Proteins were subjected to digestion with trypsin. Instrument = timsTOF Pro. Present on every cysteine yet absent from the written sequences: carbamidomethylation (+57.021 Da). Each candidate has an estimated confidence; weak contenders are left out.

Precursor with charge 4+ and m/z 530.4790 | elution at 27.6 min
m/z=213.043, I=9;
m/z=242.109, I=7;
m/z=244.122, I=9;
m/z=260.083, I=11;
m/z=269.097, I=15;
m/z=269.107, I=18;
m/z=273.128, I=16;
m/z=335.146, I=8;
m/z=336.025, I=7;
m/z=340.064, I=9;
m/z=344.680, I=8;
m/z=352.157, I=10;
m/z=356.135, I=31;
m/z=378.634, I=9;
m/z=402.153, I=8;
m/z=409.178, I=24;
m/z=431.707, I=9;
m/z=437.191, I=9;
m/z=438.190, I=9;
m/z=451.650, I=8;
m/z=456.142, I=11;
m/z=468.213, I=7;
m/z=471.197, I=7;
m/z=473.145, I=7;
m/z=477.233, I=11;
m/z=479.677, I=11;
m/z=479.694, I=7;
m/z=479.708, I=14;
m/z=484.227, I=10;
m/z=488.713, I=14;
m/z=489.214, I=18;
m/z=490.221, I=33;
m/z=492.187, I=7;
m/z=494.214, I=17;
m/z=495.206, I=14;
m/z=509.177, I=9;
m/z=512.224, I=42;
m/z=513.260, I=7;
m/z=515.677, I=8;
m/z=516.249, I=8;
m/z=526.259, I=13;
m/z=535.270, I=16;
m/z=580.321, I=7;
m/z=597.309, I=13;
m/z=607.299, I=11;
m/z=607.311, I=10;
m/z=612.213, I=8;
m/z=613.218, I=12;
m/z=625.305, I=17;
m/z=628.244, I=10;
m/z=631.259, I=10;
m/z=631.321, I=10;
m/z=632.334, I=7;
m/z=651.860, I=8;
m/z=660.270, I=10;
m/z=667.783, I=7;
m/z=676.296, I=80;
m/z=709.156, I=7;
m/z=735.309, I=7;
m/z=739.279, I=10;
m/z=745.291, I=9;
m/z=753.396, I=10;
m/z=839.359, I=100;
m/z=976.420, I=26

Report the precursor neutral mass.
2117.887 Da. Working: subtract the proton mass 1.00728 from the m/z, then multiply by 4.

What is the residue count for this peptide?
A total of 18 residues.

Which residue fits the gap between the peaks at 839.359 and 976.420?
The peaks are 137.061 apart, matching histidine (H) with residue mass 137.059.

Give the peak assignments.
y_4 = 490.221, y_5 = 676.296, y_6 = 839.359, y_7 = 976.420, y_7²⁺ = 488.713, y_11²⁺ = 667.783, b_2 = 269.107, b_3 = 356.135, b_5 = 512.224, b_6 = 625.305, y_7-H2O²⁺ = 479.708, y_12-NH3²⁺ = 739.279, b_4-H2O = 437.191, b_5-H2O = 494.214, b_6-H2O = 607.299, a_5 = 484.227, a_6 = 597.309, internal GSD = 260.083, internal DVH = 352.157

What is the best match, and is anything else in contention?
MHSVGICGSDVHYWEEGR, 99%

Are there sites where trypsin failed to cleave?
Missed sites: 0.

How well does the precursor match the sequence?
Calculation gives m/z 530.4835, hence an error of -8.4 ppm.